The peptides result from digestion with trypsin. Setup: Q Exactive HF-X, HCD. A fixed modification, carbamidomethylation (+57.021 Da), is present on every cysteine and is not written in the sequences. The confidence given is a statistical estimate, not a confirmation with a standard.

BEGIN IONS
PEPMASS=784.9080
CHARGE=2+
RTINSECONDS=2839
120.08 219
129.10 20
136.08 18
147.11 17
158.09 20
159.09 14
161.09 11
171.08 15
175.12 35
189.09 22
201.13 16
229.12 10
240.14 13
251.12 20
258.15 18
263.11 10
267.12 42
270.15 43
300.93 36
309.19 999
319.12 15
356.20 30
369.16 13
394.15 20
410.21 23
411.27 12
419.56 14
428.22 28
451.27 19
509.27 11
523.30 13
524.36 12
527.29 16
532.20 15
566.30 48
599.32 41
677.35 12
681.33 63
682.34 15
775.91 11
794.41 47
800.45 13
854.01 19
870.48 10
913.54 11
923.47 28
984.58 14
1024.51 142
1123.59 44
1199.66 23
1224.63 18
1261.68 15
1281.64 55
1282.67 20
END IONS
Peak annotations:
1024.51: y8
681.33: y5
1281.64: y11
566.30: y4
794.41: y6
1123.59: y9
270.15: b3-18
175.12: y1
428.22: b5-18
923.47: y7
189.09: b2
158.09: y1-17
451.27: y3
258.15: int TVG
136.08: immonium Y
1224.63: y10
527.29: b6-18
171.08: b2-18
682.34: y12-17^2
240.14: int TVG-18
161.09: a2
775.91: p-18^2
870.48: b9-18
Best match: STVGTVTEIN(deam)DYLR - very strong
Modified residues: deamidation on N10
Precursor mass error: +18.1 ppm
Share of listed intensity explained: 30%
Bond coverage: 11 of 13